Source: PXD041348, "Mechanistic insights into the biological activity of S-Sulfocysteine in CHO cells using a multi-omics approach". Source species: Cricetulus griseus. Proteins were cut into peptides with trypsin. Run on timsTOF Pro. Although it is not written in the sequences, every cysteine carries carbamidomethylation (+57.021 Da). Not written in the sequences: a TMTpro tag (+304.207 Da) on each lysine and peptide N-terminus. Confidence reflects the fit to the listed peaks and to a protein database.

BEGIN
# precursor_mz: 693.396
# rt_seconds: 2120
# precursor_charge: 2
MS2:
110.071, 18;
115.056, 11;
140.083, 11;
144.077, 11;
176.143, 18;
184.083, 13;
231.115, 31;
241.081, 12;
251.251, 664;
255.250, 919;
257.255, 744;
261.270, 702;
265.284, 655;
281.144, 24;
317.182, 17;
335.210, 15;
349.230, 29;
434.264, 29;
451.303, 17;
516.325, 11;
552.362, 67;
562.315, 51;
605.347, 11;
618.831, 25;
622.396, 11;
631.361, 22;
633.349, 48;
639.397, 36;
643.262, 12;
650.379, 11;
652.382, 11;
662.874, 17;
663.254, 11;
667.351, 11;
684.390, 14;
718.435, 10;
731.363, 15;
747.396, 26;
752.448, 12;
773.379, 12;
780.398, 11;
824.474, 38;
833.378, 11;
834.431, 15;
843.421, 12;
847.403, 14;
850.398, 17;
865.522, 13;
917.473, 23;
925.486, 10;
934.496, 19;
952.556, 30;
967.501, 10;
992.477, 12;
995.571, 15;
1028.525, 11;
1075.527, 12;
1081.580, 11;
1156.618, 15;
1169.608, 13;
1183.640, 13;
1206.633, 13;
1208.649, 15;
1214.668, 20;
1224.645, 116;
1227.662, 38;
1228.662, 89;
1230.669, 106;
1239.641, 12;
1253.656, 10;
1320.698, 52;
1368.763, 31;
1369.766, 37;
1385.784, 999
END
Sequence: EQANSTK [fairly high]
Molecular formula: C46[13C]14H102N12[15N]4O20 | Monoisotopic mass: 1384.7807 Da | Backbone bonds with an ion: 5 of 6 | Order not fixed by the main ion series: T6-K7
Peak annotations:
434.264 b1
552.362 y2
562.315 b2
605.347 a3
633.349 b3
639.397 y3
684.390 p-H2O++
747.396 b4
824.474 y5
834.431 b5
917.473 b6-H2O
952.556 y6
1385.784 p